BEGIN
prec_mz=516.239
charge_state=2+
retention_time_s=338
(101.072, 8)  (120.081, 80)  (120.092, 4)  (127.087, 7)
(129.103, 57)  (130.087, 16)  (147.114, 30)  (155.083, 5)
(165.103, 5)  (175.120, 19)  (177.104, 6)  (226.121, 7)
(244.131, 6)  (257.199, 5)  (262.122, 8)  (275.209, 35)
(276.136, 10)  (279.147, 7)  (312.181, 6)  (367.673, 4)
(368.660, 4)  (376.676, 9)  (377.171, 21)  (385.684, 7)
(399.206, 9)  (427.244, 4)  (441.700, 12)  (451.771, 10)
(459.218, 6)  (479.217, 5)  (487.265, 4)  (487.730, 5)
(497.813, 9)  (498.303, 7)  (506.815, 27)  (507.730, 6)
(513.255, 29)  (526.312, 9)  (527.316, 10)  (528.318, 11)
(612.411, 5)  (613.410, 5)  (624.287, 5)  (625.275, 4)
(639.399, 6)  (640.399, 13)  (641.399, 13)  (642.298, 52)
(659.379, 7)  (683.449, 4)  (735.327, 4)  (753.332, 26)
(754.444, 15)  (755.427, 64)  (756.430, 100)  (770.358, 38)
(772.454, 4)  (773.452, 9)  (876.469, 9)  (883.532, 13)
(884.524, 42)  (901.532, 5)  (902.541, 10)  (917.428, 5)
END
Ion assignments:
ion	m/z
y1 +R	175.120
y2 +H	312.181
y3 +S	399.206
y4 +N	513.255
y5 +E	642.298
y6 +Q	770.358
y6++	385.684
y7 +F	917.428
y7++	459.218
y8++ +G	487.730
b3 +GGF	262.122
y5-H2O	624.287
y5-NH3	625.275
y6-NH3	753.332
y6-H2O++	376.676
y6-NH3++	377.171
y8-NH3++	479.217
precursor-NH3++	507.730
Imm-Q	101.072
Imm-F	120.081
Plausible peptides: {"GGFQENSHR": "99%"}
Mods: none
Chemical formula: C42H62N16O15
Calculated mass: 1030.4581 Da
Matched intensity: 35%
Backbone bonds with an ion: 8 of 8
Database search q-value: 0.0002

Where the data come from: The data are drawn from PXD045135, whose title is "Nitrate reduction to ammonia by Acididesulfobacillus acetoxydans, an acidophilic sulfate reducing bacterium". The analysed material came from Acididesulfobacillus acetoxydans. Experimental condition: strain: DSM 29876; material: cells; medium: anoxic basal medium with glycerol and yeast extract; time: mid-exponential phase; treatment: sulfate as electron acceptor (20 mM sulfate). Digested with trypsin. The peptide ions were fragmented by HCD; the mass spectrometer was Orbitrap Exploris 480.